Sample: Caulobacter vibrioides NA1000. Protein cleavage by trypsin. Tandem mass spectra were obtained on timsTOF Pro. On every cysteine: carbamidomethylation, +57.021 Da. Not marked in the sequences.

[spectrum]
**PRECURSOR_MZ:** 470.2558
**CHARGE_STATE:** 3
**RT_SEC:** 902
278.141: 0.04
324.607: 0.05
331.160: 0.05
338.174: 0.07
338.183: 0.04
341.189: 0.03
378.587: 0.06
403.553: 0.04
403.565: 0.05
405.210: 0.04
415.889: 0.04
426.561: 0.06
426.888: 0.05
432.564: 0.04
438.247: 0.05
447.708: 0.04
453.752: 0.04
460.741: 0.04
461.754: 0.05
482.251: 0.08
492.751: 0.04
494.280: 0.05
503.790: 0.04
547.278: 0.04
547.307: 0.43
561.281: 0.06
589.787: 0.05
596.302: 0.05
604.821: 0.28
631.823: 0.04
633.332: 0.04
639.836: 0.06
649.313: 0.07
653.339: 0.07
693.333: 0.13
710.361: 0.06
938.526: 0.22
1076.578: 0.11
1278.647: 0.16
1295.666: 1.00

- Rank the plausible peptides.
  - ISDGVKVSERYR, probability 99%

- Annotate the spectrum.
  338.183	y2 +YR
494.280	y3 +R
710.361	y5 +SE
405.210	y6++ +V
547.307	y9++ +GVK
604.821	y10++ +D
403.553	y10+++
1295.666	y11 +S
432.564	y11+++
693.333	y5-NH3
1076.578	y9-NH3
596.302	y10-NH3++
1278.647	y11-NH3
639.836	y11-NH3++